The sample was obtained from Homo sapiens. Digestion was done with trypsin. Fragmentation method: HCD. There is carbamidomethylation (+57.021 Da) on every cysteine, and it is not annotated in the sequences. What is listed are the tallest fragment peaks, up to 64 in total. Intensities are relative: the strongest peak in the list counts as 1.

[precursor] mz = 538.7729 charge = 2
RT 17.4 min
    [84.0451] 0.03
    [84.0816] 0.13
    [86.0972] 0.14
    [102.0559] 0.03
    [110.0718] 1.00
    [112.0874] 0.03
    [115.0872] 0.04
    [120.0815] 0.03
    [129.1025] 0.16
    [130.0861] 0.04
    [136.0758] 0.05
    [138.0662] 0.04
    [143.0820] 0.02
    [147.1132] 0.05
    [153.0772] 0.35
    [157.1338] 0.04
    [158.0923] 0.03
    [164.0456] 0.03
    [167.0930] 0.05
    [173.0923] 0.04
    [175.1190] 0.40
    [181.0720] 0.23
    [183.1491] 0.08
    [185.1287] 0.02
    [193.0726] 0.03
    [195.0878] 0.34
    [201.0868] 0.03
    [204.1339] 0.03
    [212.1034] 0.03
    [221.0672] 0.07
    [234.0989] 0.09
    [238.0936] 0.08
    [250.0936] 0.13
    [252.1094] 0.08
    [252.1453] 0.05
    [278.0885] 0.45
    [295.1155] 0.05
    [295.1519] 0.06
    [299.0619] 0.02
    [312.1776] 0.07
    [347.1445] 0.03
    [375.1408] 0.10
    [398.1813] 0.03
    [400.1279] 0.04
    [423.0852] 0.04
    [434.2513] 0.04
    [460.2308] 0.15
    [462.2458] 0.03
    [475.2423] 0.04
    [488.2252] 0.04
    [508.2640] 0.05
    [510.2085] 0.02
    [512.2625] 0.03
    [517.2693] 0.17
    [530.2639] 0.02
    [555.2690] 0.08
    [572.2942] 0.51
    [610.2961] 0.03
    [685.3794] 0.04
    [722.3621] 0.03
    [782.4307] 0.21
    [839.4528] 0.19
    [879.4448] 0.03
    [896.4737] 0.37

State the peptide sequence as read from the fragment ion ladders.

With m/z 538.7729 and charge 2+, the precursor has a neutral mass of 1075.531 Da.

For the y series, read from the C-terminus and start from water plus a proton (19.018):
y1 175.1190: +156.1012 = R
y2 312.1776: +137.0586 = H
y3 475.2423: +163.0647 = Y
y4 572.2942: +97.0519 = P
y5 685.3794: +113.0852 = L/I
y6 782.4307: +97.0513 = P
y7 839.4528: +57.0221 = G
y8 896.4737: +57.0209 = G
The last y ion falls 180.06 short of MH+, which corresponds to H with the terminal +43.01

b ions, from the N-terminus, starting at a proton (1.007):
b1 181.0720: +180.0647 = H with the terminal +43.01
b2 238.0936: +57.0216 = G
b3 295.1155: +57.0219 = G

matched_peptide = (+43.01)-HGGPLPYHR; calculated_mass = 1075.531 Da. The mass differences alone cannot distinguish L from I.

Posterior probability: 99%
Labelled peaks:
immonium L/I: 86.10
immonium H: 110.07
immonium R-17: 112.09
immonium Y: 136.08
a1: 153.08
y1-17: 158.09
y1: 175.12
b1: 181.07
int(GGP): 212.10
b2: 238.09
b3: 295.12
y2-17: 295.15
y2: 312.18
int(PYH): 398.18
y3: 475.24
precursor-17^2+: 530.26
y4-17: 555.27
y4: 572.29
y5: 685.38
y6: 782.43
y7: 839.45
y8-17: 879.44
y8: 896.47